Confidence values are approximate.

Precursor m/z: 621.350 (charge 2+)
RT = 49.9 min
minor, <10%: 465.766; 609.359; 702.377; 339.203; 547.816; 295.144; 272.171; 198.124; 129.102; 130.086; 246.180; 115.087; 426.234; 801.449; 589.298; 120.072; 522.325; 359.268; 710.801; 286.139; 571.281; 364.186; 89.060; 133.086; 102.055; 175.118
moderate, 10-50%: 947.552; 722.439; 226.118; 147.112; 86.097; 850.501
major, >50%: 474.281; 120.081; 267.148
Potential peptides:
1. FFPQLSYLVK [99%]
Modifications: none | Molecular formula: C63H92N12O14 | Calculated mass: 1240.6856 Da | Bond coverage: 9 of 9 | From protein: Uncharacterized protein (NEZAVI_LOCUS2215, A0A9P0E3P7) | Protein positions: 87-96 | Organism: Nezara viridula | Order not shown by the fragments: none
Peak assignments: 474.281 -> y8++; 120.081 -> imm F; 267.148 -> a2; 947.552 -> y8; 722.439 -> y6; 226.118 -> internal PQ; 147.112 -> y1; 86.097 -> imm L/I; 850.501 -> y7; 465.766 -> y8-NH3++; 609.359 -> y5; 702.377 -> internal PQLSYL; 339.203 -> internal PQL; 547.816 -> y9++; 295.144 -> b2; 198.124 -> internal PQ-CO; 129.102 -> y1-H2O; 130.086 -> y1-NH3; 246.180 -> y2; 426.234 -> internal PQLS; 589.298 -> internal PQLSY; 522.325 -> y4; 359.268 -> y3; 364.186 -> internal LSY

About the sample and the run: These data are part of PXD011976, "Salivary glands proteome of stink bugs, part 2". The sample material stems from Nezara viridula. Experimental condition: material: salivary glands; sex and stage: mature female; extract: soluble protein extract, trypsin digest. The sample was digested using trypsin. Instrument = Q Exactive Plus.